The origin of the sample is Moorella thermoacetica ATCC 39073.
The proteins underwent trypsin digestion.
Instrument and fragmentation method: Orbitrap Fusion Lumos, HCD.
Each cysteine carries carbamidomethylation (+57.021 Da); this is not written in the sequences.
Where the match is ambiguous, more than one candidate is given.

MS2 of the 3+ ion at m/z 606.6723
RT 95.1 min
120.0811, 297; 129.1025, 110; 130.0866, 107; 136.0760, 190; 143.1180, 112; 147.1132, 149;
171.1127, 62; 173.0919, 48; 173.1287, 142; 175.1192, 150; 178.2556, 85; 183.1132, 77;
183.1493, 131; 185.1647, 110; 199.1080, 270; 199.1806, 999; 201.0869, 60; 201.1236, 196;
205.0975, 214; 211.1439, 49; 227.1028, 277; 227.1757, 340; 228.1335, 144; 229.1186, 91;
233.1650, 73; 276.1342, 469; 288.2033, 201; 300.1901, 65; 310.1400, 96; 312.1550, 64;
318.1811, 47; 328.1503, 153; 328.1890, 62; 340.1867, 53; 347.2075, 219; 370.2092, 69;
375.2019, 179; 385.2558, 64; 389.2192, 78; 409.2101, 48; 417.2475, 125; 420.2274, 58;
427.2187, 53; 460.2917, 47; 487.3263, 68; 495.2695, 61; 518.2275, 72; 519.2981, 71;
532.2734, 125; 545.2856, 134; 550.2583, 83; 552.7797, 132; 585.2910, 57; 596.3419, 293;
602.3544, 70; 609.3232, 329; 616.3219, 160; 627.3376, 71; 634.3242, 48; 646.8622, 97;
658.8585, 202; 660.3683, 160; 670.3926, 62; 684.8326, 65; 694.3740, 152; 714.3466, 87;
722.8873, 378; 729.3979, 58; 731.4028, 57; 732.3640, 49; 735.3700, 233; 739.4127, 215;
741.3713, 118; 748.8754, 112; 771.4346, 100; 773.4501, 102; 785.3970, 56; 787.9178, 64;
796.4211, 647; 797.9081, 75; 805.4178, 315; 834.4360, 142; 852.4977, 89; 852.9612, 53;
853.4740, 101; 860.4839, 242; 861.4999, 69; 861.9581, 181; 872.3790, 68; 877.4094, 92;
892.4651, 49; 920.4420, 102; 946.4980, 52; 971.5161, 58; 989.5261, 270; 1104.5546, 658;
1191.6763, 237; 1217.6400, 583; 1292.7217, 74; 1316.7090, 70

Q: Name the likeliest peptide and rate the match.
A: PETVVTPELLHDAGLVK - 99%

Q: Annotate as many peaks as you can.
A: 147.1132 y1 | 487.3263 y5 | 602.3544 y6 | 739.4127 y7 | 370.2092 y7++ | 852.4977 y8 | 1191.6763 y11 | 596.3419 y11++ | 1292.7217 y12 | 646.8622 y12++ | 227.1028 b2 | 328.1503 b3 | 427.2187 b4 | 627.3376 b6 | 129.1025 y1-H2O | 130.0866 y1-NH3 | 310.1400 b3-H2O | 409.2101 b4-H2O | 609.3232 b6-H2O | 199.1080 a2

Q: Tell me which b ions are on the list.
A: b2, b3, b4 and b6.

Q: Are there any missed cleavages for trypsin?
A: No missed cleavages.